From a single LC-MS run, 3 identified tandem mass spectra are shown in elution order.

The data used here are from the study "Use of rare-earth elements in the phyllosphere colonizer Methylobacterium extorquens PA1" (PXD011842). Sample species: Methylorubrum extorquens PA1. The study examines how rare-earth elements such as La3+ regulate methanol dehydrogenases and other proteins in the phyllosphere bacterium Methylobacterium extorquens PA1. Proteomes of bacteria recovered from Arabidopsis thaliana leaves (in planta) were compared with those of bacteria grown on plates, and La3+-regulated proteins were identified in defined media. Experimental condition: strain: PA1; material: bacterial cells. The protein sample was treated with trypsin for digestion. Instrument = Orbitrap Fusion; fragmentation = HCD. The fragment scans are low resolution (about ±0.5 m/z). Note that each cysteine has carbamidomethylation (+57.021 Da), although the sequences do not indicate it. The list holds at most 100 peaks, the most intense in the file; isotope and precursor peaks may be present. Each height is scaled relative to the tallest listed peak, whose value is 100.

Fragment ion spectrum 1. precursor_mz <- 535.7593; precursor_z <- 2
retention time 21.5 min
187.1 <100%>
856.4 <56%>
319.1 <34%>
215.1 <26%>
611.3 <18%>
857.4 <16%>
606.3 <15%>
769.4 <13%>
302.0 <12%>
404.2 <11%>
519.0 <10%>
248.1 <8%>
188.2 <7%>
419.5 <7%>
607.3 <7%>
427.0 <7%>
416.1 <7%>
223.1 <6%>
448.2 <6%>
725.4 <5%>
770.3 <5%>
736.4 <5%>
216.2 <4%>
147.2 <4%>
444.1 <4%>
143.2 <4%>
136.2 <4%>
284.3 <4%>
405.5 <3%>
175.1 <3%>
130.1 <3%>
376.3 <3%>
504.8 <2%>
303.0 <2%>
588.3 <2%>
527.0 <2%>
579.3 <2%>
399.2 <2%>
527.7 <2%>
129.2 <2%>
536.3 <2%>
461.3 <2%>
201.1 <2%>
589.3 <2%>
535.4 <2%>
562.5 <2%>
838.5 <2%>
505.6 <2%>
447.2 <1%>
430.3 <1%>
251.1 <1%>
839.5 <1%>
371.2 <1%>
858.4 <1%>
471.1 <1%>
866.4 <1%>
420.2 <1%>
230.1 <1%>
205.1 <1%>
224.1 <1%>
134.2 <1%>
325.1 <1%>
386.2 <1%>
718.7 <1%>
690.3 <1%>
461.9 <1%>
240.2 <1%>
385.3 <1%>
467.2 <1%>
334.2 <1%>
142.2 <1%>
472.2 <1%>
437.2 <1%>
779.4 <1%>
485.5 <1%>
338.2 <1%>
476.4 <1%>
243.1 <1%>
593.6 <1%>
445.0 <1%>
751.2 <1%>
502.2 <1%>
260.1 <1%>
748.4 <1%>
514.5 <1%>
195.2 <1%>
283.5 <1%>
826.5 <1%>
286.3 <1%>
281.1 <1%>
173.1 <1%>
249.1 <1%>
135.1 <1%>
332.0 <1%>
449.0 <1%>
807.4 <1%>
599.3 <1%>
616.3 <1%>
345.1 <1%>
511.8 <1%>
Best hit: TLSYSDTQR - 99%
Peak labels: 175.1 y1, 404.2 y3, 519.0 y4, 606.3 y5, 769.4 y6, 856.4 y7, 215.1 b2, 302.0 b3, 588.3 y5-H2O, 284.3 b3-H2O, 187.1 a2, 136.2 Y immonium, 607.3 y5 isotope, 770.3 y6 isotope, 857.4 y7 isotope

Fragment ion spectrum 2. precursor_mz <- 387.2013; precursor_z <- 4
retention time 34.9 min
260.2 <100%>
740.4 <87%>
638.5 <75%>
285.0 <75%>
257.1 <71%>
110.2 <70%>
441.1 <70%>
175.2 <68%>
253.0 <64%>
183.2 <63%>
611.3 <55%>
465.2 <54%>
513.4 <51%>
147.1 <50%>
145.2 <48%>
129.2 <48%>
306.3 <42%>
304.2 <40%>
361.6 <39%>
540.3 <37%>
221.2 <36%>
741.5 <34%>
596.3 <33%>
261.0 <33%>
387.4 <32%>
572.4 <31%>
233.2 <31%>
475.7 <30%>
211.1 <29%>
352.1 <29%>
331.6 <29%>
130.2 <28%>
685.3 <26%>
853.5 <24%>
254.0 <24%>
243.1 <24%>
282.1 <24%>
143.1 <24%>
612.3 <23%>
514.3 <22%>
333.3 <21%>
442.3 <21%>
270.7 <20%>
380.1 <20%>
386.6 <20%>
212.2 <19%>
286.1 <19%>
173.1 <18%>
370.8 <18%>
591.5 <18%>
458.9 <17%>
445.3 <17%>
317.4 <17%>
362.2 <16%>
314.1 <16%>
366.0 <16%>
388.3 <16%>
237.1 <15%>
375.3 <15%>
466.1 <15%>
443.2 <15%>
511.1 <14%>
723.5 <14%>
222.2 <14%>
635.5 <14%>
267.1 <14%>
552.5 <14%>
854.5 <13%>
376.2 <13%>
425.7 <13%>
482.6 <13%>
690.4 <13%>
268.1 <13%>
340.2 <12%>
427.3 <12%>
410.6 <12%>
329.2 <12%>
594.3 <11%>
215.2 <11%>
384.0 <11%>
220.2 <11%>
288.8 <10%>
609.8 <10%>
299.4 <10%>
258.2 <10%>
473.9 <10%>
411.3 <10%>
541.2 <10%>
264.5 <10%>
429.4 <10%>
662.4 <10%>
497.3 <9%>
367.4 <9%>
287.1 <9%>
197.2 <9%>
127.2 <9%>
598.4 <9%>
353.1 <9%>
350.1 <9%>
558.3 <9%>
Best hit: LVHDMPLEAVHER - 99%
Peak labels: 175.2 y1, 304.2 y2, 441.1 y3, 221.2 y3++, 540.3 y4, 611.3 y5, 306.3 y5++, 740.4 y6, 370.8 y6++, 853.5 y7, 427.3 y7++, 475.7 y8++, 465.2 b4, 233.2 b4++, 596.3 b5, 594.3 y5-NH3, 110.2 H immonium, 442.3 y3 isotope, 466.1 b4 isotope, 612.3 y5 isotope, 741.5 y6 isotope, 854.5 y7 isotope

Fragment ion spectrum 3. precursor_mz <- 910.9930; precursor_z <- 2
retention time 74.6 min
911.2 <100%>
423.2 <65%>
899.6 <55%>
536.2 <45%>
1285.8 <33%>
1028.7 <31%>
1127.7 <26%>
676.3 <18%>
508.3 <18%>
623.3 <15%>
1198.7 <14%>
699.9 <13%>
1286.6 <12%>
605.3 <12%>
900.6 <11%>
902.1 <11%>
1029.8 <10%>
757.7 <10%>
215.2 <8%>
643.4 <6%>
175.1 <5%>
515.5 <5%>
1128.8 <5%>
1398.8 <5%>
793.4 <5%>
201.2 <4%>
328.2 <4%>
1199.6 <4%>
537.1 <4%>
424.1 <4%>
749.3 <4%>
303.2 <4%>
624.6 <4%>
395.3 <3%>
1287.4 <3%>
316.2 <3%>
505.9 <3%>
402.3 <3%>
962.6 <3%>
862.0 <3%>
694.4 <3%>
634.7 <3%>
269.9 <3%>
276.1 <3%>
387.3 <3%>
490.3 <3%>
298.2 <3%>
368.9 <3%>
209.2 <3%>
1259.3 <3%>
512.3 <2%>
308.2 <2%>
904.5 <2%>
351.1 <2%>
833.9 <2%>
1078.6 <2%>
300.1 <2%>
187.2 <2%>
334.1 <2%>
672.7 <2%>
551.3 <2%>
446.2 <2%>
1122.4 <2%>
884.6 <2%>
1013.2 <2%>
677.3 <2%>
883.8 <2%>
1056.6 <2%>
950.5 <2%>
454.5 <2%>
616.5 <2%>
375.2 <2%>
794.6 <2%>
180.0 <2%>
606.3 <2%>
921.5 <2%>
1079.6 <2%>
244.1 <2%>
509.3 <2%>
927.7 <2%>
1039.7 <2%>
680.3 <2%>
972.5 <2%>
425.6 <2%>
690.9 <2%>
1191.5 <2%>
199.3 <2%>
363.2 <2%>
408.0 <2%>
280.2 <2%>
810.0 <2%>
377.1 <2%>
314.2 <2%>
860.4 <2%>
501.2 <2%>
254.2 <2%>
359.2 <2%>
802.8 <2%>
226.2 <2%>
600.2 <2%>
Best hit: [Gln->pyro-Glu]-QPVDISAVEPASEIVKR - 99%
Peak labels: 175.1 y1, 303.2 y2, 402.3 y3, 515.5 y4, 899.6 y8, 1028.7 y9, 1127.7 y10, 1198.7 y11, 1285.8 y12, 643.4 y12++, 1398.8 y13, 699.9 y13++, 757.7 y14++, 209.2 b2, 308.2 b3, 423.2 b4, 536.2 b5, 623.3 b6, 694.4 b7, 793.4 b8, 605.3 b6-H2O, 676.3 b7-H2O, 904.5 b9-H2O, 280.2 a3, 508.3 a5, 902.1 precursor-H2O++, 424.1 b4 isotope, 537.1 b5 isotope, 794.6 b8 isotope, 900.6 y8 isotope, 1029.8 y9 isotope, 1128.8 y10 isotope, 1199.6 y11 isotope, 1286.6 y12 isotope